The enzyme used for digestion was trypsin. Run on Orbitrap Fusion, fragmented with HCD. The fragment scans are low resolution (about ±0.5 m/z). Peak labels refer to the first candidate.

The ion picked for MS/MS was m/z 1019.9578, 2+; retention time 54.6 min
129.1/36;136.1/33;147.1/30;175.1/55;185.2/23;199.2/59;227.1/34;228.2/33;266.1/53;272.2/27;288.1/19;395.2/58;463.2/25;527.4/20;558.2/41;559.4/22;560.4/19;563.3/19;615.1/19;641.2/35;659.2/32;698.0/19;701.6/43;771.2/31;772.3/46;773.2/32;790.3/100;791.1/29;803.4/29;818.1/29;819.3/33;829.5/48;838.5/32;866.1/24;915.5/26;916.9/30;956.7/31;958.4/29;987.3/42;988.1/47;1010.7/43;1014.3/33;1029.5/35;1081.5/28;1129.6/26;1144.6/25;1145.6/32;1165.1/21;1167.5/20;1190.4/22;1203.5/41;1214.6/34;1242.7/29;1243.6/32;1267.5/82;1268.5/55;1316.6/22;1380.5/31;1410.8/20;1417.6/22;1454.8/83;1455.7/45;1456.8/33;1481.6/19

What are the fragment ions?
175.1 y1+, 819.3 y7+, 1081.5 y9+, 1267.5 y10+, 1380.5 y11+, 1481.6 y12+, 129.1 b2+, 266.1 b3+, 395.2 b4+, 558.2 b5+, 659.2 b6+, 772.3 b7+, 958.4 b8+, 818.1 b14++, 641.2 b6-H2O+, 1010.7 p-H2O++, 136.1 immonium Y, 1268.5 y10+ iso1

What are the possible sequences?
{"AGHEYTLWM[Oxidation]DGEEVMVR": "highly likely", "AGHEYTLWMDGEEVM[Oxidation]VR": "less likely"}
Same sequence; the site is what is uncertain.

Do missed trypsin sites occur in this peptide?
Count: 0.

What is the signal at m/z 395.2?
Peak at m/z 395.2, assigned b4+: the first 4 residues (AGHE), charge 1+.

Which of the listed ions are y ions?
y1, y7, y9, y10, y11 and y12.

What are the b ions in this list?
b2, b3, b4, b5, b6, b7, b8 and b14.